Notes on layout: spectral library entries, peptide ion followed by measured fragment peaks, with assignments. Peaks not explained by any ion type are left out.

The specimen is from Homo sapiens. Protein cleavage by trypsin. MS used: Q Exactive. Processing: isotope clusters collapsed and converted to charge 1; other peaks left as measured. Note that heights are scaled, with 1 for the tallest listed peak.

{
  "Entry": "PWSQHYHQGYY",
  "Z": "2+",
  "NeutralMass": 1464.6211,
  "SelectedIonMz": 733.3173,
  "peak_list": [[159.091,0.226,"imm(W)"],[182.080,0.312,"y1"],[256.143,0.897,"a2"],[266.122,0.143,"internal-QH"],[284.138,0.585,"b2"],[532.736,0.328,"b8++"],[561.247,0.861,"b9++"],[642.781,0.194,"b10++"],[667.279,0.534,"y5"],[936.406,0.318,"b7"],[967.403,0.253,"y7"],[1182.492,1.000,"y9"]]
}
Confidence in the match: high, 99%